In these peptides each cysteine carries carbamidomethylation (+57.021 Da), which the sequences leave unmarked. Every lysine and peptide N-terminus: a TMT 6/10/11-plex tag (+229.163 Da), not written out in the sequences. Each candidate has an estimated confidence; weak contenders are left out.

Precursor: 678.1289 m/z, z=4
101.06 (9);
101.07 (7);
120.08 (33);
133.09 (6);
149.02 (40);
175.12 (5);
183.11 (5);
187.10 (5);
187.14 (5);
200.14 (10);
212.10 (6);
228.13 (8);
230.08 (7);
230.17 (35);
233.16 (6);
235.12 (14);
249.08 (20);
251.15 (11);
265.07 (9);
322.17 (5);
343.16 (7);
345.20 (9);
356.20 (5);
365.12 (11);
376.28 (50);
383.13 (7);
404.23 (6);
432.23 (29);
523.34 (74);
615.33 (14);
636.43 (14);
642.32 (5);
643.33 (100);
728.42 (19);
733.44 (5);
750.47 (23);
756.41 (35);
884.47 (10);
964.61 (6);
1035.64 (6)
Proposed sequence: DSPNIQTSFLDNIATLNIFK, 99%
Modifications: only the fixed ones
Formula: C117[13C]8H199N27[15N]2O37
Error: +2.7 ppm
Bonds covered: 11 of 19
Organism: Mus musculus
Residues the ladder does not order: P3-N4, T7-I13, T15-L16
Annotated peaks: 101.07 (Q immonium), 120.08 (F immonium), 200.14 (internal-NI-CO), 212.10 (internal-PN), 228.13 (internal-NI), 230.08 (internal-DN), 230.17 (whole tag), 343.16 (internal-LDN), 345.20 (b1+), 376.28 (y1+), 404.23 (a2+), 432.23 (b2+), 523.34 (y2+), 615.33 (a4+), 636.43 (y3+), 643.33 (b4+), 728.42 (a5+), 733.44 (y4-NH3+), 750.47 (y4+), 756.41 (b5+), 884.47 (b6+), 964.61 (y6+), 1035.64 (y7+)

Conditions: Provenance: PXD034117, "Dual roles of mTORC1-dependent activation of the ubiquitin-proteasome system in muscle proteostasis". In terms of species, the sample is from Mus musculus. Sample conditions: material: skeletal muscle. The digesting enzyme was trypsin. Data were collected on Q Exactive HF.